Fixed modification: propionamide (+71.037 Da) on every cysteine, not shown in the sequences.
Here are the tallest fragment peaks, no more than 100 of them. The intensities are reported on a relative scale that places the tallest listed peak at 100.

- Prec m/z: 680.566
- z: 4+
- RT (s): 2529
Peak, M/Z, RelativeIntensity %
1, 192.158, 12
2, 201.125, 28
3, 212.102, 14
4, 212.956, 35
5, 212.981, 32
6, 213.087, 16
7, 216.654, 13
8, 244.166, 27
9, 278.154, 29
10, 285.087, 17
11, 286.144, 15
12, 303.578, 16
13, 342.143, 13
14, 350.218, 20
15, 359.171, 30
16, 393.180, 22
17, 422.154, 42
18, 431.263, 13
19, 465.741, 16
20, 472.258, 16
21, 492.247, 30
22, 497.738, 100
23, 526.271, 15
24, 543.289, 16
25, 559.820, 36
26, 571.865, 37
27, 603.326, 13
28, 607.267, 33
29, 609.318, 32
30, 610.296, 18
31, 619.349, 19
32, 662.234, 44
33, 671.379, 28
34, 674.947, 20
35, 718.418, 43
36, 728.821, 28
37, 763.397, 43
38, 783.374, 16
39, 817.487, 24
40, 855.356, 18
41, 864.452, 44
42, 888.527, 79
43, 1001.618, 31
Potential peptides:
1. AKHTQENCETWGVNGETGTLVDMK	0.90
Modifications: only the fixed ones
Calculated monoisotopic mass: 2718.2378 Da
Backbone bonds with an ion: 7 of 23
Source protein: T-complex protein 1 subunit gamma (CCT3, Q3T0K2)
Taxon: Bos taurus
Neutral mass: 2718.235 Da
Labelled peaks: 278.154 -> y2; 393.180 -> y3; 492.247 -> y4; 607.267 -> b10^2; 728.821 -> b12^2; 763.397 -> y7; 864.452 -> y8

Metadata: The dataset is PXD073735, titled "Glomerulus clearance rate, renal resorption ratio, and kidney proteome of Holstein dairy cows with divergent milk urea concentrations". The sample was obtained from Bos taurus. Proteins were digested with trypsin. Note that the instrument was Q Exactive HF.